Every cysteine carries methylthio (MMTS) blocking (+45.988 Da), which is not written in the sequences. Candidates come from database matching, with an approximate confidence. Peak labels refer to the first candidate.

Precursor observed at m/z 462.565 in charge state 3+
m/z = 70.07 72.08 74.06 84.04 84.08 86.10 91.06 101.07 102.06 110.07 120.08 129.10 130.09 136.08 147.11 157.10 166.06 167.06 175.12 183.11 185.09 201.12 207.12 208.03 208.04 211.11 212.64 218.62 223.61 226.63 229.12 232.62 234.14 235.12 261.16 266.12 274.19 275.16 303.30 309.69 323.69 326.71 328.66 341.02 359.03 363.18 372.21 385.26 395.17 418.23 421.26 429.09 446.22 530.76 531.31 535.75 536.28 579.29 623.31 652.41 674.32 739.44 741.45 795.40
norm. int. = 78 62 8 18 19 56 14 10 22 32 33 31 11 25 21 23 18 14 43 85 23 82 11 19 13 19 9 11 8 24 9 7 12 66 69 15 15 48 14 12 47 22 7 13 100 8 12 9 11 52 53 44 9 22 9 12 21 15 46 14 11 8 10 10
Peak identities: 70.07 = immonium P | 72.08 = immonium V | 74.06 = immonium T | 84.04 = immonium E-H2O | 101.07 = immonium Q | 102.06 = a1 | 110.07 = immonium H | 120.08 = immonium F | 175.12 = y1 | 201.12 = a2 | 211.11 = b2-H2O | 229.12 = b2 | 274.19 = y2 | 363.18 = internal PHQ | 421.26 = y3 | 530.76 = y9^2 | 536.28 = y4 | 579.29 = y10^2 | 623.31 = y5 | 674.32 = b6-H2O | 795.40 = y7
Interpretation: EVPHQTASDFVR
Confidence: 99%
Modifications: none
Formula: C60H92N18O20
Calculated monoisotopic mass: 1384.6735 Da
Matched intensity: 37%
Cleavages seen: 8 of 11
Protein match: Inactive tyrosine-protein kinase PRAG1 (Prag1, Q571I4)
Location: 1073-1084
Organism: Mus musculus
Precursor neutral mass: 1384.673 Da
Stretches of unproven order: E1-V2, H4-Q5, T6-A7

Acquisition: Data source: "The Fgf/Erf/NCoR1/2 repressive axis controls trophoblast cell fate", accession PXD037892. Sample origin: Mus musculus. The sample: strain: TSGFP trophoblast stem cell line; material: trophoblast stem cells; genotype: Tbl1x-3xFlag overexpression; treatment: PD0325901; dose: 3 µM; extract: anti-FLAG co-immunoprecipitation of nuclear extract, on-bead digest; method: Q Exactive HF. The protease here was trypsin. Precursor fragmentation: HCD.